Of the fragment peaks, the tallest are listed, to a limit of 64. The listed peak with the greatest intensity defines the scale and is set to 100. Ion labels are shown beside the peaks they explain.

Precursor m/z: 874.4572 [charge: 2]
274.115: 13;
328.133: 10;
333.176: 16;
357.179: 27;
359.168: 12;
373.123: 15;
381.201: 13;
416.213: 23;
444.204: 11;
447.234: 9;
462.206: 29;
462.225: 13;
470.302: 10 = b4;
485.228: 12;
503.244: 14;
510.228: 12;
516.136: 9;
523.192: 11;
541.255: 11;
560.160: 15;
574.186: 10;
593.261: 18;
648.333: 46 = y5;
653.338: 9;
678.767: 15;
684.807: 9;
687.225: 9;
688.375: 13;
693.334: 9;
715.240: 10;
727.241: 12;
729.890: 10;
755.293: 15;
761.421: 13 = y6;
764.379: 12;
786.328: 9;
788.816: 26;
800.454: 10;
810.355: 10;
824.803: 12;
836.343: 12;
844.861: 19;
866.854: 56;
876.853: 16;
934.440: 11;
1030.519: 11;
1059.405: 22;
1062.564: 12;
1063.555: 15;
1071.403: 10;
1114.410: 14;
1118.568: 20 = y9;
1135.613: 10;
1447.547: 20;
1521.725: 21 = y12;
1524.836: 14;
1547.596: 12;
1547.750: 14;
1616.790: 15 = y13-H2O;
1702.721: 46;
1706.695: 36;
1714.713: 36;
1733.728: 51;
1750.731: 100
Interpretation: ILDKC(cam)N(deam)EIISWLDK
Conf.: weak

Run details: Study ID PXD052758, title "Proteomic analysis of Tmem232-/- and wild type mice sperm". Species sampled: Mus musculus. Sample conditions: material: sperm from caudal epididymis; time: 8 weeks old; multiplexed genotypes: Tmem232 knockout and wild type. Peptides were produced with trypsin as the protease. Measurements were performed with timsTOF Pro as the instrument. These are deconvoluted peaks, so an ion of higher charge, the precursor included, can appear at its 1+ m/z.